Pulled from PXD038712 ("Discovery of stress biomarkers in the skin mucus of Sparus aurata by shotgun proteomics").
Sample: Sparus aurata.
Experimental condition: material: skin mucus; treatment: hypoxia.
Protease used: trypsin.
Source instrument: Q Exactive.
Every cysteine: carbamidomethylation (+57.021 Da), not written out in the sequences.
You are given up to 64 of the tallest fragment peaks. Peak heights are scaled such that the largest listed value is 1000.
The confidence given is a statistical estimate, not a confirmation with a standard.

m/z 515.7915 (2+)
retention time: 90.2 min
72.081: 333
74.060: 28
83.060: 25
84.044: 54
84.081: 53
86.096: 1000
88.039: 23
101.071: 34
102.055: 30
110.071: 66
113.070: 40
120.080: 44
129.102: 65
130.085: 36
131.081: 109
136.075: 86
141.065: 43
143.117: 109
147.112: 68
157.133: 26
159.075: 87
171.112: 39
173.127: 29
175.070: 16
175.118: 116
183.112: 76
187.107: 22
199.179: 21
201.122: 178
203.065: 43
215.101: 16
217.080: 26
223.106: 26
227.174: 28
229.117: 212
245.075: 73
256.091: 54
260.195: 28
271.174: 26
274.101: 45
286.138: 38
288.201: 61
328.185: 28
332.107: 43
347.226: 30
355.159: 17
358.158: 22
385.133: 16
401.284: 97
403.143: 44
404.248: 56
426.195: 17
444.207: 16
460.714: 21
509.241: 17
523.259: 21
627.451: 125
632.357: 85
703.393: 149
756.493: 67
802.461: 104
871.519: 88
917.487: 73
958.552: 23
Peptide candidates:
  LDVADLGSIK (99%)
Formula: C45H79N11O16
Error: -2.1 ppm
Cleavages seen: 8 of 9
Source protein: C-factor-like (LOC115575889, A0A671YXM1)
Residues: 65-74
Protein's organism: Sparus aurata
Observed mass: 1029.568 Da
Ions assigned: 147.112 y1+, 260.195 y2+, 347.226 y3+, 404.248 y4+, 632.357 y6+, 703.393 y7+, 802.461 y8+, 917.487 y9+, 229.117 b2+, 328.185 b3+, 129.102 y1-H2O+, 130.085 y1-NH3+, 201.122 a2+, 143.117 internal VA-CO, 171.112 internal VA, 187.107 internal DV-CO, 215.101 internal DV, 286.138 internal DVA, 72.081 V immonium, 84.081 K-NH3 immonium, 86.096 L/I immonium, 88.039 D immonium